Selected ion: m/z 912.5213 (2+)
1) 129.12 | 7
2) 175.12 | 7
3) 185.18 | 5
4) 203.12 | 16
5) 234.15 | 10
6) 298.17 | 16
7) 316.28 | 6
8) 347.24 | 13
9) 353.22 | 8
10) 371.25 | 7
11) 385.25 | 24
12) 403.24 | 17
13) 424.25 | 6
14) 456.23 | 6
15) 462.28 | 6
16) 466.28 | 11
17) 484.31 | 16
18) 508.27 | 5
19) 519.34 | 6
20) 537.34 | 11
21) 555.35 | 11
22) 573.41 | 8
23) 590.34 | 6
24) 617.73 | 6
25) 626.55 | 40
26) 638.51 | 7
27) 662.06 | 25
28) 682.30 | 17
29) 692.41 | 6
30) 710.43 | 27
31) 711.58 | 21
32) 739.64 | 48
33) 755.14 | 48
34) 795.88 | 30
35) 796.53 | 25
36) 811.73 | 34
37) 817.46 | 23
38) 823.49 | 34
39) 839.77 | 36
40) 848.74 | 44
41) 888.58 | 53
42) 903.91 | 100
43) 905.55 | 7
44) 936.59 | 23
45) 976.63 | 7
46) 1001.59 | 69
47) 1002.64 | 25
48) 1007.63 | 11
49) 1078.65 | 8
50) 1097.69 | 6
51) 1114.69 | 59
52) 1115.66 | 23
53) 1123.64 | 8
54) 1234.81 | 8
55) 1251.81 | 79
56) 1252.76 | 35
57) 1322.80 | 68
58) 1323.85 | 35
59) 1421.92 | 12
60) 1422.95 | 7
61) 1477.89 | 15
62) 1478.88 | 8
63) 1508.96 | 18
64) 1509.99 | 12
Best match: TTISVAHLLAARQDLSK
Certainty: 0.99
Elemental formula: C79H138N24O25
Calculated monoisotopic mass: 1823.0265 Da
Bonds covered: 15 of 16
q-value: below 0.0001
Organism: Homo sapiens
Observed mass: 1823.028 Da
Peak identities: 129.12 y1-H2O, 175.12 a2, 185.18 b2-H2O, 203.12 b2, 234.15 y2, 298.17 b3-H2O, 316.28 b3, 347.24 y3, 385.25 b4-H2O, 403.24 b4, 462.28 y4, 484.31 b5-H2O, 555.35 b6-H2O, 573.41 b6, 590.34 y5, 626.55 y11²⁺, 662.06 y12²⁺, 682.30 a7 or b13²⁺, 692.41 b7-H2O, 710.43 b7, 739.64 b14²⁺, 755.14 y14²⁺, 811.73 y15²⁺, 817.46 y7, 823.49 b8, 839.77 b16²⁺, 888.58 y8, 903.91 precursor-H2O²⁺, 936.59 b9, 1001.59 y9, 1002.64 y9 isotope, 1007.63 b10, 1078.65 b11, 1097.69 y10-NH3, 1114.69 y10, 1115.66 y10 isotope, 1251.81 y11, 1252.76 y11 isotope, 1322.80 y12, 1323.85 y12 isotope, 1421.92 y13, 1422.95 y13 isotope, 1477.89 b14, 1478.88 b14 isotope, 1508.96 y14, 1509.99 y14 isotope

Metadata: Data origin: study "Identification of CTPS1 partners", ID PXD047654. The sample derives from Homo sapiens. The study asks which proteins associate with the CTP synthetase CTPS1. GFP-tagged CTPS1 or GFP alone was stably expressed in CTPS1-knockout HEK293T cells and pulled down with anti-GFP beads for interactor identification by LC-MS/MS, with four independent samples per bait. Experimental condition: strain: HEK293T; material: cells; extract: GFP-Trap immunoprecipitate, on-bead tryptic digest. Proteins were digested with trypsin. Instrument and fragmentation method: Orbitrap Fusion, HCD. Fragment m/z values are accurate only to about 0.5.